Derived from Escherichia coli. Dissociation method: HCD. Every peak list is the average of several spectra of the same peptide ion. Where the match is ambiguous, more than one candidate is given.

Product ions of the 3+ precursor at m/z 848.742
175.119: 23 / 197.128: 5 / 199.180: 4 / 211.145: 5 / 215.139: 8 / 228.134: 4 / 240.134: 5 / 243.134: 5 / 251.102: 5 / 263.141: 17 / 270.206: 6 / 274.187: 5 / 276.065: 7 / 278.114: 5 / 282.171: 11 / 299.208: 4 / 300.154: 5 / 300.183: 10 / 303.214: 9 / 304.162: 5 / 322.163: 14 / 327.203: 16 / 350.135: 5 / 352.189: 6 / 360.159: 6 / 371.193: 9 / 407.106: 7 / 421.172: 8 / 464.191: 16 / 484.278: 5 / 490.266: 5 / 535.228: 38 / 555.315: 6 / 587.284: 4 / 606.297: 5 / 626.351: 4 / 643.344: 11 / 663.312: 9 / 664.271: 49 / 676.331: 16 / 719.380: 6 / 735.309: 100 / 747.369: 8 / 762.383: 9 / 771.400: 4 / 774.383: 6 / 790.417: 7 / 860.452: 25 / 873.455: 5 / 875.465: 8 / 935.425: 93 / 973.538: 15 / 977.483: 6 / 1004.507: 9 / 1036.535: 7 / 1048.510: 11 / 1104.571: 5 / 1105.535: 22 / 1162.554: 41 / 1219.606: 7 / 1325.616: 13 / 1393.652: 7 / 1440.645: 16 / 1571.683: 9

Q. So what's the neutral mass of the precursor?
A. Taking the proton mass 1.00728 off the m/z and then multiplying by 3 gives 2543.204 Da.

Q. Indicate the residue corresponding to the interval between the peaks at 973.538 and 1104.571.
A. The gap comes to 131.033. The residue that fits is methionine (M), residue mass 131.040.

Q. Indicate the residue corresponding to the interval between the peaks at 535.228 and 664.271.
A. For a gap of 129.043, the match is glutamate (E), with residue mass 129.043.

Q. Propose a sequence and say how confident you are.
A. ALAAYDIAALMDYGGLSLAEAC(cam)ER
Reliability: 98%
Competing matches: none close

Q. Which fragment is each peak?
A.
- 175.119: y1
- 228.134: int. GGL
- 278.114: int. YGG
- 299.208: a4
- 300.154: int. DIA
- 304.162: y2
- 327.203: b4
- 350.135: int. AYD
- 360.159: int. LMD
- 371.193: int. DIAA
- 421.172: int. AAYD
- 464.191: y3
- 490.266: b5
- 535.228: y4
- 587.284: b6-H2O
- 663.312: y12++
- 664.271: y5
- 735.309: y6
- 771.400: b8-H2O
- 860.452: b9
- 935.425: y8
- 973.538: b10
- 1048.510: y9
- 1104.571: b11
- 1105.535: y10
- 1162.554: y11
- 1219.606: b12
- 1325.616: y12
- 1440.645: y13
- 1571.683: y14

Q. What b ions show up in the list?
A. b4, b5, b9, b10, b11 and b12.

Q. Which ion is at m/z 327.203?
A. The annotation at m/z 327.203 is b4, which stands for the first 4 residues (ALAA), charge 1+.

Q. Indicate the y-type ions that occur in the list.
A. y1, y2, y3, y4, y5, y6, y8, y9, y10, y11, y12, y13 and y14.